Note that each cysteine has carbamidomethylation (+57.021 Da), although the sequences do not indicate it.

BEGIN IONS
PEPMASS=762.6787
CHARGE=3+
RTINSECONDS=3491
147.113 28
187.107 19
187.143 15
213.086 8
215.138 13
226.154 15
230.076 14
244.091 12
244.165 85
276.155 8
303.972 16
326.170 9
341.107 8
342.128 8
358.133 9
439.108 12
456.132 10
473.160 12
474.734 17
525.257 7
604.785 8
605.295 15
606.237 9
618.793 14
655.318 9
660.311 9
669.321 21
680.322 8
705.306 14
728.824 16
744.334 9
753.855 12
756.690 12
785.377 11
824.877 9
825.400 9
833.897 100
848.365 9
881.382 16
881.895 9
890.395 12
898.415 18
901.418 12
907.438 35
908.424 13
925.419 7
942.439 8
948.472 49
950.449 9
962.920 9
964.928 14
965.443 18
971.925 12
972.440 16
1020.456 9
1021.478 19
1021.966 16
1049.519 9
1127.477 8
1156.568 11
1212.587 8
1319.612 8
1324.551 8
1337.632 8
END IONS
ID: DNQDFPLDENSLHQEEVEK
Confidence in the match: high
Mods: none; Precursor mass error: +2.6 ppm; Measured neutral mass: 2285.014 Da; Stretches of unproven order: D1-N2, D8-E9, N10-L12, H13-V17
Peak assignments: {"y14 2+": 833.897, "y15 2+": 907.438, "y1": 147.113, "y7": 898.415, "y12 2+": 728.824, "y16 2+": 964.928, "b2": 230.076, "b4": 473.160, "y13 2+": 785.377, "b4-NH3": 456.132, "b3": 358.133, "int PLD": 326.170, "y14-NH3 2+": 825.400, "y6-NH3": 744.334, "y17-NH3 2+": 1020.456, "b3-NH3": 341.107, "y2": 276.155, "y10": 1212.587}

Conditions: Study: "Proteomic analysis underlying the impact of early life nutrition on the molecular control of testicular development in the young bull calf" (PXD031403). The sample originates from Bos taurus. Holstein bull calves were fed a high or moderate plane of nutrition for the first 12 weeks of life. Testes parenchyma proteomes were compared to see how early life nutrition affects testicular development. Conditions of this sample: material: testes parenchyma. Enzyme used for proteolysis: trypsin. Spectra were acquired by HCD fragmentation; the instrument was Q Exactive.